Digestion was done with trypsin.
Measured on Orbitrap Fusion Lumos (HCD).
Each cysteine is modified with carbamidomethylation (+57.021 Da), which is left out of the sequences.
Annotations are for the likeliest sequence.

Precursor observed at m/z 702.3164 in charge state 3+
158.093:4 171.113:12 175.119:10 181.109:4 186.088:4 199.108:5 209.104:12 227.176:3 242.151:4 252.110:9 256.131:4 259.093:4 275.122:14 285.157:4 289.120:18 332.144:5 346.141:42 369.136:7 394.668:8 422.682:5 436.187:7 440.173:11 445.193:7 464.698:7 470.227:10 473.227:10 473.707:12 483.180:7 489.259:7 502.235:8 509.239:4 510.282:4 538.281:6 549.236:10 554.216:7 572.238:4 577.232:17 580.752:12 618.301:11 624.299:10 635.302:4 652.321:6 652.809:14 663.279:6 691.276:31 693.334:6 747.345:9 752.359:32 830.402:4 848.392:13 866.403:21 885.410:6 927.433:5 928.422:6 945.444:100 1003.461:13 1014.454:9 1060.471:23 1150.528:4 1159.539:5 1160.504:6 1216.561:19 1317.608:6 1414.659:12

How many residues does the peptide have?
18 residues.

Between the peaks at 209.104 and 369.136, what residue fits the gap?
Between the peaks lies a gap of 160.032, matching cysteine (C) with carbamidomethylation, for which the residue mass is 160.031.

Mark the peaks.
m/z 175.12: y1 +R
m/z 489.26: y3 +QW
m/z 618.30: y4 +E
m/z 747.35: y5 +E
m/z 848.39: y6 +T
m/z 945.44: y7 +P
m/z 473.23: y7++
m/z 1060.47: y8 +D
m/z 1159.54: y9 +V
m/z 1216.56: y10 +G
m/z 1317.61: y11 +T
m/z 1414.66: y12 +P
m/z 209.10: b2 +HA
m/z 369.14: b3 +C
m/z 440.17: b4 +A
m/z 577.23: b5 +H
m/z 289.12: b5++
m/z 691.28: b6 +N
m/z 346.14: b6++
m/z 394.67: b7++ +P
m/z 445.19: b8++ +T
m/z 473.71: b9++ +G
m/z 1160.50: b11 +VD
m/z 580.75: b11++
m/z 158.09: y1-NH3
m/z 927.43: y7-H2O
m/z 928.42: y7-NH3
m/z 436.19: b8-H2O++
m/z 464.70: b9-H2O++
m/z 572.24: b11-NH3++
m/z 181.11: a2
m/z 549.24: a5
m/z 663.28: a6
m/z 171.11: internal PT-CO
m/z 199.11: internal PT
m/z 252.11: internal HN
m/z 256.13: internal PTG
m/z 259.09: internal EE
m/z 470.23: internal PTGVD
m/z 483.18: internal CAHN

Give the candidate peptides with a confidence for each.
HACAHNPTGVDPTEEQWR (confidence 99%)

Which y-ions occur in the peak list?
y1, y3, y4, y5, y6, y7, y8, y9, y10, y11 and y12.

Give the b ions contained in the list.
b2, b3, b4, b5, b6, b7, b8, b9 and b11.

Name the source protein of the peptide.
Aspartate aminotransferase, mitochondrial (ASP1, P46643), residues 208 to 225 (shared; other genes: 2).